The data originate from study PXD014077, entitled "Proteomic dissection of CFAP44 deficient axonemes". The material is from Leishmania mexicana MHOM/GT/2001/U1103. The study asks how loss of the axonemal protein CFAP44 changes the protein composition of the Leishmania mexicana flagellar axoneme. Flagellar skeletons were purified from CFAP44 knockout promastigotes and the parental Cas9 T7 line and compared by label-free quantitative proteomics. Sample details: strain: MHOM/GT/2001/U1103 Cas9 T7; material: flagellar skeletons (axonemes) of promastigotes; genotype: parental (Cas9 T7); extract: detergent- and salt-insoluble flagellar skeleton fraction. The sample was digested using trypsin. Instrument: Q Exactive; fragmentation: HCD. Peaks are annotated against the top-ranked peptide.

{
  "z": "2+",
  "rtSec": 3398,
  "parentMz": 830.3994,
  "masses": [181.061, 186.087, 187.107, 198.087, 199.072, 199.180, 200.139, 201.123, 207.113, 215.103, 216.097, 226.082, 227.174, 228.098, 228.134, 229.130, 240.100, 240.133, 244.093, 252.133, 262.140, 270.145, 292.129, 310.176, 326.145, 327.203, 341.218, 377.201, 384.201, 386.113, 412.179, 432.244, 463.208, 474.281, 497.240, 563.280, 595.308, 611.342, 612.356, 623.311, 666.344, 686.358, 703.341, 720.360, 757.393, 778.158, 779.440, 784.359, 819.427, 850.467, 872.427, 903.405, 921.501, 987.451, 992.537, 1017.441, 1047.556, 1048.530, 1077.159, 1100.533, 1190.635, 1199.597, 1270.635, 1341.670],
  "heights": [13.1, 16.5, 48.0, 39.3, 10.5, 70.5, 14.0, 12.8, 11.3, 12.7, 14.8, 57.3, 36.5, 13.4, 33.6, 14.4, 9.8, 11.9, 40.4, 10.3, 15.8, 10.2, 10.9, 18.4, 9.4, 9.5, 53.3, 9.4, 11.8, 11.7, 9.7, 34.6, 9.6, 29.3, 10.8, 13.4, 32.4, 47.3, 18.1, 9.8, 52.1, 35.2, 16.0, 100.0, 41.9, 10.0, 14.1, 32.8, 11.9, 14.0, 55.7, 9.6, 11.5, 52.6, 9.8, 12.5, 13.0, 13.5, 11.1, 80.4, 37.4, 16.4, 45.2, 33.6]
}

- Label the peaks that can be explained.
  y6 at 686.358, y7 +A at 757.393, y8 +D at 872.427, y9 +D at 987.451, y10 +L at 1100.533, y11 +V at 1199.597, y12 +A at 1270.635, y13 +A at 1341.670, b4-CH4SO at 326.145

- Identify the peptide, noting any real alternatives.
  GNM[Oxidation]AAVLDDATTTAHR
Reliability: 90%

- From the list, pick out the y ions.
  y6, y7, y8, y9, y10, y11, y12 and y13.

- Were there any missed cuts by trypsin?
  None.

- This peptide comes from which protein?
  Uncharacterized protein (LMXM_05_0890, E9AKJ5), residues 117 to 132.